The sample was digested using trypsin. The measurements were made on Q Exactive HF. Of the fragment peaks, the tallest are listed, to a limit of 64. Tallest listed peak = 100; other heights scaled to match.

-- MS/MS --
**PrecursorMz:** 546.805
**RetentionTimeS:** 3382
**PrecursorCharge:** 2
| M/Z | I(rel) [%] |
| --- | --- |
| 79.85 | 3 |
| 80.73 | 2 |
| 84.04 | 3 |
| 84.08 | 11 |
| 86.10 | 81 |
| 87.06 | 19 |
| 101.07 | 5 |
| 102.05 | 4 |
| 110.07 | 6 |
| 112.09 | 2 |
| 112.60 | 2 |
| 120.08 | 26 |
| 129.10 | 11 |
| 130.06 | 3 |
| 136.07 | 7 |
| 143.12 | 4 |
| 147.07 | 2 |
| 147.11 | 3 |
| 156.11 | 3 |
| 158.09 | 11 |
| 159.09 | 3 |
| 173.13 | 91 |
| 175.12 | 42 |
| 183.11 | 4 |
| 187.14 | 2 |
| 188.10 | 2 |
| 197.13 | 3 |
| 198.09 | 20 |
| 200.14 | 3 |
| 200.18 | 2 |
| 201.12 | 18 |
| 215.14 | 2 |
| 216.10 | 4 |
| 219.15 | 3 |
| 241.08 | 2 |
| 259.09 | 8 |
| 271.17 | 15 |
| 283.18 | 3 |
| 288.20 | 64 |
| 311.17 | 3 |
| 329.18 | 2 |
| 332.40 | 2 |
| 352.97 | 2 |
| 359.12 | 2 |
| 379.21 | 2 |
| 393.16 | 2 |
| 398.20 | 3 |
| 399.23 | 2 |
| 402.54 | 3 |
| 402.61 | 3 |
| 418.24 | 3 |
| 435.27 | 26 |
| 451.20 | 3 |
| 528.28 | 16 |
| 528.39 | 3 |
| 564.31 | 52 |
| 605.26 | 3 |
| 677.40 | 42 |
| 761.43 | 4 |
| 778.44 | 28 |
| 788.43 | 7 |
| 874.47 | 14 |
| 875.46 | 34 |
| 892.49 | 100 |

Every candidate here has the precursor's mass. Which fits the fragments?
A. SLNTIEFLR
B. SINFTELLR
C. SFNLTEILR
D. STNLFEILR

Choice A, SLNTIEFLR.

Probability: 99%
Assigned peaks: 84.04 [imm E-H2O] | 86.10 [imm L/I] | 87.06 [imm N] | 102.05 [imm E] | 112.09 [imm R-NH3] | 120.08 [imm F] | 158.09 [y1-NH3] | 173.13 [a2] | 175.12 [y1] | 183.11 [b2-H2O] | 187.14 [TI-CO internal] | 188.10 [NT-CO internal] | 197.13 [TI-H2O internal] | 198.09 [NT-H2O internal] | 201.12 [b2] | 215.14 [TI internal] | 216.10 [NT internal] | 271.17 [y2-NH3] | 288.20 [y2] | 311.17 [LNT-H2O internal] | 329.18 [LNT internal] | 398.20 [b4-H2O] | 418.24 [y3-NH3] | 435.27 [y3] | 564.31 [y4] | 677.40 [y5] | 778.44 [y6] | 874.47 [y7-H2O] | 875.46 [y7-NH3] | 892.49 [y7]